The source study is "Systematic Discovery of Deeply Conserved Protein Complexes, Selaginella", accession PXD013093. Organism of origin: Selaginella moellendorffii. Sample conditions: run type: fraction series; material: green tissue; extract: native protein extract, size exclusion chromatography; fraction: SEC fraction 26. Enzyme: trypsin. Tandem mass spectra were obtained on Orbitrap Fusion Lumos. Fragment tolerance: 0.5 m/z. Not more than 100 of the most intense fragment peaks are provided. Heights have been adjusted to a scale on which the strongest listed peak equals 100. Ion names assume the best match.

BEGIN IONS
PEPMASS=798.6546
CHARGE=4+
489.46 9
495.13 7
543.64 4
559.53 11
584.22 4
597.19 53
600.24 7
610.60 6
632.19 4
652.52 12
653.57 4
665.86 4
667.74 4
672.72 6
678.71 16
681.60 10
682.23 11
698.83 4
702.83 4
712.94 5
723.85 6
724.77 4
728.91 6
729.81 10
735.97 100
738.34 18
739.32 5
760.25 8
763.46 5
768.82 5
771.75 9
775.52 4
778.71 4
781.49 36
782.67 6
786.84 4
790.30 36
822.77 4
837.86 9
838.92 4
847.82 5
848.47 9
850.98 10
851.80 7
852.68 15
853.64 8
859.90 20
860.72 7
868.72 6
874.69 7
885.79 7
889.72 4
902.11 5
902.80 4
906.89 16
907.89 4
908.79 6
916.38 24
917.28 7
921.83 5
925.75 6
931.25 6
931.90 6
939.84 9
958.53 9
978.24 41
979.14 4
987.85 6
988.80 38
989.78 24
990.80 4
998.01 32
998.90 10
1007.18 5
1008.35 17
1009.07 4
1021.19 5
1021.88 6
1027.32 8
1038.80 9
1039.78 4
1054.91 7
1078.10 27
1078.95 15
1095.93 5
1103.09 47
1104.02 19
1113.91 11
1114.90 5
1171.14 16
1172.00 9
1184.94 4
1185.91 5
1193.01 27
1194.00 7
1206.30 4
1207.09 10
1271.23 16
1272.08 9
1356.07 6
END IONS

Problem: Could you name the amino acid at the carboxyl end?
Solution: R = arginine.

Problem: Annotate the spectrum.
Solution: 988.80 [b10], 781.49 [y6], 916.38 [y15²⁺], 989.78 [b10 13C], 738.34 [b14²⁺], 852.68 [y7], 652.52 [y5], 837.86 [b16²⁺], 1038.80 [y8], 489.46 [y4], 760.25 [y12²⁺], 853.64 [y7 13C], 782.67 [y6 13C], 1039.78 [y8 13C], 653.57 [y5 13C], 889.72 [b9]

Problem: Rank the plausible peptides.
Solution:
1. GLGPLHQADVPLYLQADDHLWAEYSVQR | 0.95

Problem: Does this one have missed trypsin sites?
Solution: Zero.

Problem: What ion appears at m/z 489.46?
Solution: The signal at m/z 489.46 is annotated y4: the last 4 residues (SVQR), charge 1+.